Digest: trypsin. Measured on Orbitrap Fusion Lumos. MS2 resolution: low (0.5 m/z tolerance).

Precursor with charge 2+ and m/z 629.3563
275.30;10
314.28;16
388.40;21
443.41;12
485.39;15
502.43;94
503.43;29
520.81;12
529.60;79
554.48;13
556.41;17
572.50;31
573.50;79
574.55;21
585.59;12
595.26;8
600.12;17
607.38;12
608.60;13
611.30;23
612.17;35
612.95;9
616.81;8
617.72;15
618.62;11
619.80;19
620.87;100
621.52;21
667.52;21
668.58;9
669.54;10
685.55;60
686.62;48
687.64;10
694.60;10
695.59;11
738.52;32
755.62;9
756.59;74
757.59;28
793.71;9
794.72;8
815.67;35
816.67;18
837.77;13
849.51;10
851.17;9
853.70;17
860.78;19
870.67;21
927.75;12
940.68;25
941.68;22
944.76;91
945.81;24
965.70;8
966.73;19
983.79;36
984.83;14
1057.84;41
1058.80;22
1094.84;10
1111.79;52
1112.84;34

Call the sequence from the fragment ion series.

Precursor m/z 629.3563 at 2+ works out to 1256.698 Da neutral mass.

y-ion series, C-terminus onward, starting at 19.018 (water plus a proton):
y2 275.30: +256.28 = possibly K/Q + K/Q
y3 388.40: +113.10 = L/I
y4 502.43: +114.03 = N
y5 573.50: +71.07 = A
y6 686.62: +113.12 = L/I
y7 815.67: +129.05 = E
y8 944.76: +129.09 = E
y9 1057.84: +113.08 = L/I
Delta mass, final y ion to intact peptide (MH+): 199.87 = a mass that would fit A + E, or C + P, or L/I + S, or T + V

b-ion series, N-terminus onward, starting at 1.007 (a proton):
b(n) 314.28: +313.27 = residues not identified by this step
b(n) 443.41: +129.13 = E
b(n) 572.50: +129.09 = E
b(n) 685.55: +113.05 = L/I
b(n) 756.59: +71.04 = A
b(n) 870.67: +114.08 = N
b(n) 983.79: +113.12 = L/I
b(n) 1111.79: +128.00 = K/Q
What remains between the final b ion and the whole peptide (MH+, less water)? 127.90 = K/Q

Combined: <199.87>LEELANL(K/Q)(K/Q). These steps give only the mass of each gap. L is written for L/I.

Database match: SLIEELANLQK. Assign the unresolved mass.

The gap of 199.87 is SL, calculated 200.116.
Whole peptide: calculated 1256.698 Da, measured 1256.698.

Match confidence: very high
Ion assignments: y2 at 275.30; b3 at 314.28; y3 at 388.40; b4 at 443.41; y4 at 502.43; y4 M+1 at 503.43; y9^2 at 529.60; b5-H2O at 554.48; b5 at 572.50; y5 at 573.50; y5 M+1 at 574.55; b6-H2O at 667.52; b6-H2O M+1 at 668.58; y6-NH3 at 669.54; b6 at 685.55; y6 at 686.62; y6 M+1 at 687.64; b7 at 756.59; b7 M+1 at 757.59; y7 at 815.67; y7 M+1 at 816.67; b8-NH3 at 853.70; b8 at 870.67; y8 at 944.76; y8 M+1 at 945.81; b9-H2O at 965.70; b9-NH3 at 966.73; b9 at 983.79; b9 M+1 at 984.83; y9 at 1057.84; y9 M+1 at 1058.80; b10-NH3 at 1094.84; b10 at 1111.79; b10 M+1 at 1112.84